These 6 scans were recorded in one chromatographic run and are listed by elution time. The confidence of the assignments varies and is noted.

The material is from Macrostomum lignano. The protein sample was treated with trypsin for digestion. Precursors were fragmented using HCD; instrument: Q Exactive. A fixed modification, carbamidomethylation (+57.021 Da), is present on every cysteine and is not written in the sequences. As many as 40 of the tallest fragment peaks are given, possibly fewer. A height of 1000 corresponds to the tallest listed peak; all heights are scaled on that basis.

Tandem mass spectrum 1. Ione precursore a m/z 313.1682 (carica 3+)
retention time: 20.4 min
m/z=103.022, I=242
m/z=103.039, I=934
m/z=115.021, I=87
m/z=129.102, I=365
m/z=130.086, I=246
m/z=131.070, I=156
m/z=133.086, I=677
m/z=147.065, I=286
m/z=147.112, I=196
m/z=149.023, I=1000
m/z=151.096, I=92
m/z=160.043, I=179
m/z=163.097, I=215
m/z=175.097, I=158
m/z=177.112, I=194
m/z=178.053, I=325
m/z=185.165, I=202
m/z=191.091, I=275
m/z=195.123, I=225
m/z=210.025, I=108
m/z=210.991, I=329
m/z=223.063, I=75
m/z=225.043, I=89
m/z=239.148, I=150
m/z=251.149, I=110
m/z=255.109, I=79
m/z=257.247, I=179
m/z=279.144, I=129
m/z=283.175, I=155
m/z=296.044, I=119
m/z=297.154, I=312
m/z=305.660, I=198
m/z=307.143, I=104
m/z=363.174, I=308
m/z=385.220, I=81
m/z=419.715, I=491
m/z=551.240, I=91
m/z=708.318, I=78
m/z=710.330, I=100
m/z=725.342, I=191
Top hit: VIDRFCK - 95%
PTMs: only the fixed ones
Cleavages seen: 5 of 6
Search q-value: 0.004
Protein match: VWFA domain-containing protein (BOX15_Mlig022224g1, A0A267GJ37)
Protein's organism: Macrostomum lignano
Identified fragments:
129.102: y1-H2O
130.086: y1-NH3
147.112: y1
185.165: a2
305.660: y4++
307.143: y2
363.174: y5++
385.220: int IDR
419.715: y6++
708.318: y5-NH3
725.342: y5

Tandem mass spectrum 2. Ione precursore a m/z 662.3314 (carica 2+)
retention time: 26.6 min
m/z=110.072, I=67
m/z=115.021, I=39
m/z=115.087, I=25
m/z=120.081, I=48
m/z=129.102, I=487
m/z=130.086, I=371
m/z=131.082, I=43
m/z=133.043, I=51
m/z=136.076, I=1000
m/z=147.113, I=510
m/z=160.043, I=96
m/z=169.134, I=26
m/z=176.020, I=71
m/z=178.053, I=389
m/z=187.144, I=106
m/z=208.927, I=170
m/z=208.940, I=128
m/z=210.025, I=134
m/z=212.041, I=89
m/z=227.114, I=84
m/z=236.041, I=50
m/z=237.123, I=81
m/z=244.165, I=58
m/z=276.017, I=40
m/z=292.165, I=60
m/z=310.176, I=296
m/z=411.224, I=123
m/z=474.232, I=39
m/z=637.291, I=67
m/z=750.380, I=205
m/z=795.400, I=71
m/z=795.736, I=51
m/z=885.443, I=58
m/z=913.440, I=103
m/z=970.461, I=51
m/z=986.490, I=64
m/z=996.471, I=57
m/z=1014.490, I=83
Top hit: SRTEYLYTYK - 98%
PTMs: none
Cleavages seen: 6 of 9
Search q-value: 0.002
Protein match: VWFA domain-containing protein (BOX15_Mlig022224g1, A0A267GJ37)
Protein's organism: Macrostomum lignano
Identified fragments:
129.102: y1-H2O
130.086: y1-NH3
136.076: immonium Y
147.113: y1
227.114: b2-NH3
292.165: y2-H2O
310.176: y2
411.224: y3
474.232: b4
637.291: b5
750.380: b6
885.443: a7
913.440: b7
986.490: a8
996.471: b8-H2O
1014.490: b8

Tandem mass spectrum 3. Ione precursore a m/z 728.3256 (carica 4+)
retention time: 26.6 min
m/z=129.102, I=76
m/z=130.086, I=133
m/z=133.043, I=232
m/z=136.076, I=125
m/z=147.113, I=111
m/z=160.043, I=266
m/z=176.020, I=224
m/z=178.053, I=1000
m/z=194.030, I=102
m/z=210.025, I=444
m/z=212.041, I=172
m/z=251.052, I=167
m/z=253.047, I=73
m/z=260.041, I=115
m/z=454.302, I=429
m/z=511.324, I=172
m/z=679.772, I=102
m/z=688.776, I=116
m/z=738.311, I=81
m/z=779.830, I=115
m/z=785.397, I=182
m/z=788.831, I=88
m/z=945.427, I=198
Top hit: no peptide assigned

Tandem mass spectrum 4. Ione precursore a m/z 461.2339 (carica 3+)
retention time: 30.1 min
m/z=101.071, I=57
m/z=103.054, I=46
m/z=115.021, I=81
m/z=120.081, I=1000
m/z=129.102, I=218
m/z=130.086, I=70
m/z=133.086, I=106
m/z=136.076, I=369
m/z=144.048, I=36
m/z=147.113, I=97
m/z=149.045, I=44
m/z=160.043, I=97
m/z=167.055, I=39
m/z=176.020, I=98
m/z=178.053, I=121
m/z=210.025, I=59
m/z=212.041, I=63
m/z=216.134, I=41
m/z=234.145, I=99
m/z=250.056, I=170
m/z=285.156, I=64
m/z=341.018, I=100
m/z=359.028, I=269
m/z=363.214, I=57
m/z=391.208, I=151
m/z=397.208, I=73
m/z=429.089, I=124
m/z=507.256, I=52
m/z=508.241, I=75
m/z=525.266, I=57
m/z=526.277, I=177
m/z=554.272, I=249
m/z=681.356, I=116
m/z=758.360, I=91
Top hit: RYAYFGVQYSK - 99%
PTMs: none
Cleavages seen: 8 of 10
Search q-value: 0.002
Identified fragments:
101.071: immonium Q
120.081: immonium F
129.102: y1-H2O
130.086: y1-NH3
136.076: immonium Y
147.113: y1
216.134: y2-H2O
234.145: y2
285.156: int GVQ
363.214: a3
391.208: b3
397.208: y3
507.256: y4-H2O
508.241: y4-NH3
525.266: y4
526.277: a4
554.272: b4
681.356: y6
758.360: b6

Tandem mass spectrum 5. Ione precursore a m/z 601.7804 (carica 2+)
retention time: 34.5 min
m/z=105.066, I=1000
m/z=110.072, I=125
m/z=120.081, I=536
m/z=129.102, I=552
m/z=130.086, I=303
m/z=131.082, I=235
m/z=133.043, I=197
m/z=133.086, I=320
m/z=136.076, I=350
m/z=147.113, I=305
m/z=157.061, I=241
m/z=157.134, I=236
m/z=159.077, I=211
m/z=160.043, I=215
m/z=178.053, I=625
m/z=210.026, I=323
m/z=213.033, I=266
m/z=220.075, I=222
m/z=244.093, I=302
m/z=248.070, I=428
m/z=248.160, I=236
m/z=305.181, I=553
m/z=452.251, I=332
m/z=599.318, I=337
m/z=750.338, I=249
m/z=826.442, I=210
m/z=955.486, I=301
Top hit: SCENLFFGTK - 98%
PTMs: only the fixed ones
Cleavages seen: 7 of 9
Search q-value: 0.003
Identified fragments:
120.081: immonium F
129.102: y1-H2O
130.086: y1-NH3
131.082: int GT-CO
133.043: immonium C(cam)
147.113: y1
159.077: int GT
220.075: a2
244.093: int EN
248.070: b2
248.160: y2
305.181: y3
452.251: y4
599.318: y5
826.442: y7
955.486: y8

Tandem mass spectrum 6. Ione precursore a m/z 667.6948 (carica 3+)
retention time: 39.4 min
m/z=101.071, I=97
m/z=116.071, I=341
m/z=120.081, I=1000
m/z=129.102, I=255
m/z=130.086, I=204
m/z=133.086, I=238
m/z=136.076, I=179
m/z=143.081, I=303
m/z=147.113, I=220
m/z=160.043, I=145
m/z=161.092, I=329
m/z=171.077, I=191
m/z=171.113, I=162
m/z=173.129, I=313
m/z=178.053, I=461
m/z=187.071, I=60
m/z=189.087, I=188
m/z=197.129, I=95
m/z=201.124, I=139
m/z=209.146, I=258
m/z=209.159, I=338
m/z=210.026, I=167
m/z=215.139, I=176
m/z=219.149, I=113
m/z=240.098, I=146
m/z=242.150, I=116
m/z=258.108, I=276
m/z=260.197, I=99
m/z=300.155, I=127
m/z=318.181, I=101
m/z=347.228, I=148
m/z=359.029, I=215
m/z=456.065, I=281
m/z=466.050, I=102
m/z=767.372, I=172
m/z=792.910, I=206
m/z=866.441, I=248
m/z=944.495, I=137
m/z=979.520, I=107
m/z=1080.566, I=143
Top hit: IGFVEYTDRPYTIVSLK - 90%
PTMs: none
Cleavages seen: 7 of 16
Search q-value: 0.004
Identified fragments:
120.081: immonium F
129.102: y1-H2O
130.086: y1-NH3
136.076: immonium Y
147.113: y1
171.113: b2
215.139: y4-NH3++
260.197: y2
318.181: b3
347.228: y3
792.910: y13++
944.495: y16++